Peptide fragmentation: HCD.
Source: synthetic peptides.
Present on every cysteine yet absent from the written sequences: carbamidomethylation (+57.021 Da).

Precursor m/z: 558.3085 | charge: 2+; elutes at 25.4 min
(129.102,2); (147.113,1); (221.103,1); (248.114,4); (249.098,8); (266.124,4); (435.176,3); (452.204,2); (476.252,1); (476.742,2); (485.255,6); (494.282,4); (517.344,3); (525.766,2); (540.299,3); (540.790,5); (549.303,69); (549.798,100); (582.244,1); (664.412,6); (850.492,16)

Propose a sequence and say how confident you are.
  QHWFTIRK | very strong

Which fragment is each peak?
129.102 is y1-H2O, 147.113 is y1, 248.114 is b2-H2O, 249.098 is b2-NH3, 266.124 is b2, 435.176 is b3-NH3, 452.204 is b3, 476.252 is b7-H2O 2+, 476.742 is b7-NH3 2+, 485.255 is b7 2+, 494.282 is y7 2+, 517.344 is y4, 549.303 is parent-H2O 2+, 549.798 is parent-NH3 2+, 582.244 is b4-NH3, 664.412 is y5, 850.492 is y6

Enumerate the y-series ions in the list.
y1, y4, y5, y6 and y7.

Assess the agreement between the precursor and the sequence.
By calculation the m/z is 558.3091, which means an error of -1.0 ppm.